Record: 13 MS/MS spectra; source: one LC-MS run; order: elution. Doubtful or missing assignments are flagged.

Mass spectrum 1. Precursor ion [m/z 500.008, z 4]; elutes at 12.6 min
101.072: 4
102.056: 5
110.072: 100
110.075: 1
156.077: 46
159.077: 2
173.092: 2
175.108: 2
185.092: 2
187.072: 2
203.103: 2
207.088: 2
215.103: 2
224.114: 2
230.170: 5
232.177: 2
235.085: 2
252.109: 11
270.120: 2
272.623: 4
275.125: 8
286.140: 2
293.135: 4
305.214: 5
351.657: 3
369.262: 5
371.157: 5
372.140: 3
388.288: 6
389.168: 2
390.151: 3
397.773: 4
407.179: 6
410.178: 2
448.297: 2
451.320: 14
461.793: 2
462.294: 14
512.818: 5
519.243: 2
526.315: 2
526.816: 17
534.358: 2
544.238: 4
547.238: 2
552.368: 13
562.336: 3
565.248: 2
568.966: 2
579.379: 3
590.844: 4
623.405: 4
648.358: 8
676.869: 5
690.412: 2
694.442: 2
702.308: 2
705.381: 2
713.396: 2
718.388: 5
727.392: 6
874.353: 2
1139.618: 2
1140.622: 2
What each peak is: 156.077 is y1, 293.135 is y2, 407.179 is y3, 544.238 is y4, 272.623 is y4²⁺, 702.308 is y6, 351.657 is y6²⁺, 874.353 is y8, 369.262 is b1²⁺, 397.773 is b2²⁺, 462.294 is b3²⁺, 526.816 is b4²⁺, 562.336 is b5²⁺, 590.844 is b6²⁺, 648.358 is b7²⁺, 676.869 is b8²⁺, 727.392 is b9²⁺, 568.966 is b11³⁺, 275.125 is y2-H2O, 389.168 is y3-H2O, 390.151 is y3-NH3, 718.388 is b9-H2O²⁺, 159.077 is internal GT, 187.072 is internal GE, 224.114 is internal HN-CO, 252.109 is internal HN, 410.178 is internal GTHN, 102.056 is imm(E), 110.072 is imm(H), 305.214 is whole tag
Ranked matches:
1. (tmtpro)-K(tmtpro)GEEAGDGTHNHH (confidence 99%)

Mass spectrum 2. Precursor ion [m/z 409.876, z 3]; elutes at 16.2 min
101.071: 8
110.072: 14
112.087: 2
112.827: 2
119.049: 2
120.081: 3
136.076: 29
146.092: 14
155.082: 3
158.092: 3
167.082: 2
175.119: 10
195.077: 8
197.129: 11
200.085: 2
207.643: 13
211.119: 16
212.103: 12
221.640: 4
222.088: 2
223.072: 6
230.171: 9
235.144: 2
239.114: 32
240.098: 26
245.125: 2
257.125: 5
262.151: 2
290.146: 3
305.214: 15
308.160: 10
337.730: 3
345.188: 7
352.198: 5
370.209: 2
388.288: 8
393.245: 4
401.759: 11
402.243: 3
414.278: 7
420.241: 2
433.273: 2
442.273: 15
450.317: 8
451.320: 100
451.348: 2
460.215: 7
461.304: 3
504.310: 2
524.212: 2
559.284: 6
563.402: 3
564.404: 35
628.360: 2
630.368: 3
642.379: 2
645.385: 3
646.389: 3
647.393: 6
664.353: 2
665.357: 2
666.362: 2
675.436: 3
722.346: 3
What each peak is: 175.119 is y1, 262.151 is y2, 524.212 is y4, 442.273 is b1, 221.640 is b1²⁺, 158.092 is y1-NH3, 245.125 is y2-NH3, 345.188 is y3-CH4SO, 460.215 is y4-CH4SO, 559.284 is y5-CH4SO, 722.346 is y6-CH4SO, 414.278 is a1, 110.072 is imm(H), 112.087 is imm(R-NH3), 136.076 is imm(Y), 305.214 is whole tag
Ranked matches:
1. (tmtpro)-HYVDM(ox)SR (confidence 95%)

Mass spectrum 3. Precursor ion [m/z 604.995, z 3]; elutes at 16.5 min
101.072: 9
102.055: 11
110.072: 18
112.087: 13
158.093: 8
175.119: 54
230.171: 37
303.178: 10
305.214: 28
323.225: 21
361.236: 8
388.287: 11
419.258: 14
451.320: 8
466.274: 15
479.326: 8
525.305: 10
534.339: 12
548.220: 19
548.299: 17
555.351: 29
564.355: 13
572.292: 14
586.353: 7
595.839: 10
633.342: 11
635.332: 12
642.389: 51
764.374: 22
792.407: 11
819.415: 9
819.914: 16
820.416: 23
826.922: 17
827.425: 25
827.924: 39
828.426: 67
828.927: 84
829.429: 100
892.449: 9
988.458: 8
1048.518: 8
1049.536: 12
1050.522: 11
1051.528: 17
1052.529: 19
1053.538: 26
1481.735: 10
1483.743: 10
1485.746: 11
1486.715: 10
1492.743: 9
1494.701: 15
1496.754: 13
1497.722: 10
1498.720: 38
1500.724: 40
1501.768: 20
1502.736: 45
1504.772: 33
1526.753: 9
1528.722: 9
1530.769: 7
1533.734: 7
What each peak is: 175.119 is y1, 361.236 is y3²⁺, 525.305 is y6²⁺, 633.342 is y8²⁺, 419.258 is b1, 548.299 is b2, 635.332 is b3, 764.374 is b4, 158.093 is y1-NH3, 101.072 is imm(Q), 102.055 is imm(E), 112.087 is imm(R-NH3), 305.214 is whole tag
Ranked matches:
1. (tmtpro)-NESEQAENK(tmtpro)R (confidence 90%)

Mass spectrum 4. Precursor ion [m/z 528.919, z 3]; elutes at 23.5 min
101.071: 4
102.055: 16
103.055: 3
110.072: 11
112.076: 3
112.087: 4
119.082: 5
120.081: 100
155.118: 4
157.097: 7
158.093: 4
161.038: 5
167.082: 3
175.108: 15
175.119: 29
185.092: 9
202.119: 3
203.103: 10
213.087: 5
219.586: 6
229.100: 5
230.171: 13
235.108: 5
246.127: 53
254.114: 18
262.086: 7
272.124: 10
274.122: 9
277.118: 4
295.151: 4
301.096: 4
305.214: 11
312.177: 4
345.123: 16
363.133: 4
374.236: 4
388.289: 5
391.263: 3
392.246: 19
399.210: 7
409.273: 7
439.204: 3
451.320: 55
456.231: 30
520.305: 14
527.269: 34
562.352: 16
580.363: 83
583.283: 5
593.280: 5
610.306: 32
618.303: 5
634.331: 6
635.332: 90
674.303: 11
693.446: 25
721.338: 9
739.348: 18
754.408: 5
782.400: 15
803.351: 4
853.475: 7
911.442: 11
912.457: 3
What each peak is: 175.119 is y1, 312.177 is y2, 399.210 is y3, 456.231 is y4, 527.269 is y5, 674.303 is y6, 803.351 is y7, 392.246 is b1, 520.305 is b2, 635.332 is b3, 782.400 is b4, 911.442 is b5, 158.093 is y1-NH3, 295.151 is y2-NH3, 439.204 is y4-NH3, 610.306 is y6-CH4SO, 739.348 is y7-CH4SO, 618.303 is b3-NH3, 754.408 is a4, 277.118 is internal FE, 363.133 is internal M(ox)AGS, 101.071 is imm(Q), 102.055 is imm(E), 110.072 is imm(H), 112.087 is imm(R-NH3), 120.081 is imm(F), 305.214 is whole tag
Ranked matches:
1. (tmtpro)-SQDFEM(ox)AGSHR (confidence 99%)

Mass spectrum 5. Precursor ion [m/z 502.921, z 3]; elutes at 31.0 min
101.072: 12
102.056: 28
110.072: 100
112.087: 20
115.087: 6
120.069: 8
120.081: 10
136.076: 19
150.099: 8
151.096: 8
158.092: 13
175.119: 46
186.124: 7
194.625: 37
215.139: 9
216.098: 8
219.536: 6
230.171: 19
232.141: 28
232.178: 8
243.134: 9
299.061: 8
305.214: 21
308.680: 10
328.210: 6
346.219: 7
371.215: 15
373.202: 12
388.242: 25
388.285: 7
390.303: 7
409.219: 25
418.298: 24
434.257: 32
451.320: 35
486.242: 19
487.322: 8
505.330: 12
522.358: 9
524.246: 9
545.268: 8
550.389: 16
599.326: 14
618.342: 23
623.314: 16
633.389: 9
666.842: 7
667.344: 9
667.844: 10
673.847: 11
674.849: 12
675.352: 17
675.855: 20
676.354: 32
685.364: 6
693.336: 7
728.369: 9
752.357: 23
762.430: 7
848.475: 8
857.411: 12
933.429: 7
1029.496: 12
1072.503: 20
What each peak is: 175.119 is y1, 409.219 is y3, 524.246 is y4, 623.314 is y5, 752.357 is y6, 434.257 is b1, 618.342 is b3, 158.092 is y1-NH3, 102.056 is imm(E), 110.072 is imm(H), 112.087 is imm(R-NH3), 120.081 is imm(F), 305.214 is whole tag
Ranked matches:
1. (tmtpro)-EPSHEVDFSR (confidence 99%)

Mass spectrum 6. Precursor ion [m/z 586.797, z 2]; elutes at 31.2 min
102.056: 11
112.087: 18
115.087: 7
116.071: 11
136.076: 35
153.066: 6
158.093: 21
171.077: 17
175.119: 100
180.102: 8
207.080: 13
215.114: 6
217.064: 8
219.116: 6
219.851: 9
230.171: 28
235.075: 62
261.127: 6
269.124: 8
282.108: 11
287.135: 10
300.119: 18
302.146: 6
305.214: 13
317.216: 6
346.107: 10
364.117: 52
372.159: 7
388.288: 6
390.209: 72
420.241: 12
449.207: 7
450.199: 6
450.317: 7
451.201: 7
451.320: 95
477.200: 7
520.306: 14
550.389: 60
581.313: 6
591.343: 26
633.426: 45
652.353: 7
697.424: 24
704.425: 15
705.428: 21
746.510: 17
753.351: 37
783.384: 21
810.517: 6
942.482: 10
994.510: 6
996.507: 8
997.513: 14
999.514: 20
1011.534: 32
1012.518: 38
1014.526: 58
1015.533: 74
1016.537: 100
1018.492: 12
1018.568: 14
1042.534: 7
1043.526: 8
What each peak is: 175.119 is y1, 390.209 is y4, 753.351 is y7, 420.241 is b1, 783.384 is b4, 158.093 is y1-NH3, 215.114 is y2-NH3, 302.146 is y3-NH3, 112.087 is imm(R-NH3), 305.214 is whole tag
Ranked matches:
1. (tmtpro)-DFTDASGR (confidence 90%)

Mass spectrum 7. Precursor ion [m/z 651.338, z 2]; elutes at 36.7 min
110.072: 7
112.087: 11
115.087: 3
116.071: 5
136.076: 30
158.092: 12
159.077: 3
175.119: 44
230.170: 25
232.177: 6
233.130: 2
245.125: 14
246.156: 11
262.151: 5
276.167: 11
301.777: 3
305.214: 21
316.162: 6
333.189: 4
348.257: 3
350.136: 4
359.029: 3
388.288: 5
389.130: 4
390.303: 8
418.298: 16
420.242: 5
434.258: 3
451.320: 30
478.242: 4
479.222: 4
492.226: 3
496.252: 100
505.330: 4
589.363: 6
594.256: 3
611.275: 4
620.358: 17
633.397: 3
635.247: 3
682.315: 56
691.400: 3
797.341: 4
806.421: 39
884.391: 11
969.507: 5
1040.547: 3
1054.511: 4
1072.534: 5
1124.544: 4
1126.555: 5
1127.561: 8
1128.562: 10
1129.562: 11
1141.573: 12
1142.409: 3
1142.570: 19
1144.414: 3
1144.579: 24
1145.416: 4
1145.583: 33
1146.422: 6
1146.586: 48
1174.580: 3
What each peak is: 175.119 is y1, 262.151 is y2, 333.189 is y3, 496.252 is y4, 611.275 is y5, 682.315 is y6, 797.341 is y7, 418.298 is b1, 505.330 is b2, 620.358 is b3, 691.400 is b4, 806.421 is b5, 1127.561 is b8, 158.092 is y1-NH3, 245.125 is y2-NH3, 316.162 is y3-NH3, 478.242 is y4-H2O, 479.222 is y4-NH3, 594.256 is y5-NH3, 390.303 is a1, 159.077 is internal AS, 350.136 is internal ADY, 389.130 is internal SDAD, 112.087 is imm(R-NH3), 136.076 is imm(Y), 305.214 is whole tag, 1128.562 is b8 isotope, 1129.562 is b8 2nd isotope
Ranked matches:
1. (tmtpro)-ISDADYASR (confidence 99%)

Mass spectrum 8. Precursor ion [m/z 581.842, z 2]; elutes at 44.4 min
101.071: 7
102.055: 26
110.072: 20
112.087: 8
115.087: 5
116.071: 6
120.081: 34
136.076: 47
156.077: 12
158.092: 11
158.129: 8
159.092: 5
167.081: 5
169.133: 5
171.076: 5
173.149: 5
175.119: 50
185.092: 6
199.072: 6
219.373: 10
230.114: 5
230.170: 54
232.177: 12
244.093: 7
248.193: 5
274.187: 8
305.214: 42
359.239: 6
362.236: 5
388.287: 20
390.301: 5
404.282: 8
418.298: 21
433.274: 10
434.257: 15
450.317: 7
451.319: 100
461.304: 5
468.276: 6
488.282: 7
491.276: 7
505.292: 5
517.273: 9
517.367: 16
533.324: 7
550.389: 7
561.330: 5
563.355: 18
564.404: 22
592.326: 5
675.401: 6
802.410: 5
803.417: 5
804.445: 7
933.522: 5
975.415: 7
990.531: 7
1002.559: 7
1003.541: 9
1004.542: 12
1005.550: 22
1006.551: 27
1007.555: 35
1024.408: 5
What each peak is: 175.119 is y1, 359.239 is y3, 488.282 is y4, 433.274 is b1, 675.401 is b3, 804.445 is b4, 158.092 is y1-NH3, 101.071 is imm(Q), 102.055 is imm(E), 112.087 is imm(R-NH3), 305.214 is whole tag
Ranked matches:
1. (tmtpro)-QIEELAR (confidence 60%)
2. (tmtpro)-QELEAIR (confidence 25%)

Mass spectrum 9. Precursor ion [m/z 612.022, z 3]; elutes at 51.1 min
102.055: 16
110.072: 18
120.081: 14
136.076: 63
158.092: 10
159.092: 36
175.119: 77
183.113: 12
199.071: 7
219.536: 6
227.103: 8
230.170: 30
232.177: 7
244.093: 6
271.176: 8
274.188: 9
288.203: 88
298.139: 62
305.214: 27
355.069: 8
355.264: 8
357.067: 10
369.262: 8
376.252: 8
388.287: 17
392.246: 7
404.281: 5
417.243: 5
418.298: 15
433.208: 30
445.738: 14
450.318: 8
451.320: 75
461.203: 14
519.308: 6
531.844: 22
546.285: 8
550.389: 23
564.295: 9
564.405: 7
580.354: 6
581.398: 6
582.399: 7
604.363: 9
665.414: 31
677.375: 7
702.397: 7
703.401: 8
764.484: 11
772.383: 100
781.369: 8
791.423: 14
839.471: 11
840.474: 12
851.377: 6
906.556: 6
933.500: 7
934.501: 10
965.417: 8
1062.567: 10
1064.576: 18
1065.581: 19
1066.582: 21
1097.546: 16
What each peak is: 175.119 is y1, 288.203 is y2, 417.243 is y3, 546.285 is y4, 772.383 is y6, 1097.546 is y9, 369.262 is b1²⁺, 531.844 is b4²⁺, 158.092 is y1-NH3, 271.176 is y2-NH3, 102.055 is imm(E), 305.214 is whole tag
Ranked matches:
1. (tmtpro)-K(tmtpro)PIDPEEELR (confidence 99%)

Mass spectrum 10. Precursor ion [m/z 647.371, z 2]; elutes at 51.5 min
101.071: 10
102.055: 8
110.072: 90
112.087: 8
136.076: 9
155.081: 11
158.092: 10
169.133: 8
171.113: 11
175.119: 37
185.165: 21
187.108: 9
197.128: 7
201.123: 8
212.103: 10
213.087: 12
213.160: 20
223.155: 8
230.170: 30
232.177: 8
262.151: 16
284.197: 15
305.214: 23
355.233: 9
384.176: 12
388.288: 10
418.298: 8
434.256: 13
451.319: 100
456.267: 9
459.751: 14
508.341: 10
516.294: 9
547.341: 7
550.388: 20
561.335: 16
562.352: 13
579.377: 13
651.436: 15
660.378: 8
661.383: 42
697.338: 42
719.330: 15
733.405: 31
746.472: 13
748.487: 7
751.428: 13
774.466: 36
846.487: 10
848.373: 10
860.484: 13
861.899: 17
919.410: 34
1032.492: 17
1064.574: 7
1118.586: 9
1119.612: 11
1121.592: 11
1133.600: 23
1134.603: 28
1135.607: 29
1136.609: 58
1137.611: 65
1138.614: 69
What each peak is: 175.119 is y1, 262.151 is y2, 561.335 is y5, 860.484 is y8, 434.256 is b1, 733.405 is b4, 846.487 is b5, 1119.612 is b8, 158.092 is y1-NH3, 102.055 is imm(E), 112.087 is imm(R-NH3), 305.214 is whole tag
Ranked matches:
1. (tmtpro)-EVAEIVSSR (confidence 90%)
Likely interfering peptide: (tmtpro)-LENIHIAESGPSESR/3 at m/z 648.34, with 547.341 is b2, 661.383 is b3, 719.330 is y7, 774.466 is b4, 848.373 is y8, 919.410 is y9, 1032.492 is y10

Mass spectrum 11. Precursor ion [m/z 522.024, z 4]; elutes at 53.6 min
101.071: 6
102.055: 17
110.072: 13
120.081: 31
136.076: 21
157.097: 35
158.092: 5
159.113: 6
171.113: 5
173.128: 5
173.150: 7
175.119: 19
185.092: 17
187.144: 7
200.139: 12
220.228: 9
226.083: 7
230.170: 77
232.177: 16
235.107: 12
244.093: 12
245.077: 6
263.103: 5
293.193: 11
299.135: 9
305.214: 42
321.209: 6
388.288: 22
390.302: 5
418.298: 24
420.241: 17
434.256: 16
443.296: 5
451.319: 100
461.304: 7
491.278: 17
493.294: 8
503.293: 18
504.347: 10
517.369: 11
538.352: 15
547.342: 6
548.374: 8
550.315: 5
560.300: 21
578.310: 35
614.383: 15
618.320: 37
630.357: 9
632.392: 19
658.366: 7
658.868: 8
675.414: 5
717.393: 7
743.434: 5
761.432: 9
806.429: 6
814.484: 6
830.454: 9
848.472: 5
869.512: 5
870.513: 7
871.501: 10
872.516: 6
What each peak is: 451.319 is y1, 538.352 is y2, 675.414 is y3, 420.241 is b1, 491.278 is b2, 578.310 is b3, 806.429 is b5, 870.513 is y5-H2O, 871.501 is y5-NH3, 560.300 is b3-H2O, 550.315 is a3, 102.055 is imm(E), 110.072 is imm(H), 120.081 is imm(F), 305.214 is whole tag
Ranked matches:
1. (tmtpro)-DASIDFEDVNHSK(tmtpro) (confidence 99%)

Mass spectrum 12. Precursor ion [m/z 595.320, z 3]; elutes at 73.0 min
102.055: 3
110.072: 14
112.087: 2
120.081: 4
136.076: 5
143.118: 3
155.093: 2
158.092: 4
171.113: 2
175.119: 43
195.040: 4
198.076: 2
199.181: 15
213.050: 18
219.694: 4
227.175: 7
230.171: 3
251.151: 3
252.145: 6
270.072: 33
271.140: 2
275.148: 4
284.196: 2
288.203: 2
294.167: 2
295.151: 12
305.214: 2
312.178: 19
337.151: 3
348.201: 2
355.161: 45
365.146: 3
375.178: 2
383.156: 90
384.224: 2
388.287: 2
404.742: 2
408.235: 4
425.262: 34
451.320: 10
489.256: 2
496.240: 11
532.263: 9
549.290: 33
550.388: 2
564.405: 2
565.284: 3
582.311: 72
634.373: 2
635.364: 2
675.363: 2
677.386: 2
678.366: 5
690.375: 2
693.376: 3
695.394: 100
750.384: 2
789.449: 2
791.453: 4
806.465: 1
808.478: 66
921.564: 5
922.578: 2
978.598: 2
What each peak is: 175.119 is y1, 288.203 is y2, 750.384 is y6, 693.376 is b4, 806.465 is b5, 158.092 is y1-NH3, 675.363 is b4-H2O, 102.055 is imm(E), 112.087 is imm(R-NH3), 120.081 is imm(F), 305.214 is whole tag
Ranked matches:
1. (tmtpro)-ETASIVEEGEFLR (confidence 90%)

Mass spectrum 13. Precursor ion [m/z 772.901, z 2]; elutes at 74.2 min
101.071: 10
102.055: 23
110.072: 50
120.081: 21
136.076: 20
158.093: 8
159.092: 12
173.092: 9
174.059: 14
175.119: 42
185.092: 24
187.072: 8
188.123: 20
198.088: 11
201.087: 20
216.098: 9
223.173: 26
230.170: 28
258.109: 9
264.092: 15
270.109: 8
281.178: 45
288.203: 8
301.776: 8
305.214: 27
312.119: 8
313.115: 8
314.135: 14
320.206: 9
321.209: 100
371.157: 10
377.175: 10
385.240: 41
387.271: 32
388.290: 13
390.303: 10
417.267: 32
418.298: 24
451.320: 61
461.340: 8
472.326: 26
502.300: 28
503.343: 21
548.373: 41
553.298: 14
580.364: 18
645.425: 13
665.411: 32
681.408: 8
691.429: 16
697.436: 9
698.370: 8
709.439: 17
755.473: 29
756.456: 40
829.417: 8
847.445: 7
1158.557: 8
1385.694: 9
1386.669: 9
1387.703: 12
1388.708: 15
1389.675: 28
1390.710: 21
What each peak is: 175.119 is y1, 288.203 is y2, 387.271 is y3, 502.300 is y4, 847.445 is y7, 698.370 is b3, 829.417 is b4, 158.093 is y1-NH3, 102.055 is imm(E), 136.076 is imm(Y), 305.214 is whole tag
Ranked matches:
1. (tmtpro)-YTEMVDDVIR (confidence 90%)

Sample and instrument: Sample: Arabidopsis thaliana. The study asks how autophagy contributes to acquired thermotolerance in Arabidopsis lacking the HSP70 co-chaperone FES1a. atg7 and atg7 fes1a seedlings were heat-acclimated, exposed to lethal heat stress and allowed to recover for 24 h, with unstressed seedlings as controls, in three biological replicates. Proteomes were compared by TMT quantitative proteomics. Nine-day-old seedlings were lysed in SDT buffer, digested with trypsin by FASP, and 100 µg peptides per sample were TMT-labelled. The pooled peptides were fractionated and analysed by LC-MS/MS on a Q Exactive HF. Sample details: material: seedlings; medium: MS solid medium. The sample was digested using trypsin. Instrument: Q Exactive HF (fragmentation by HCD).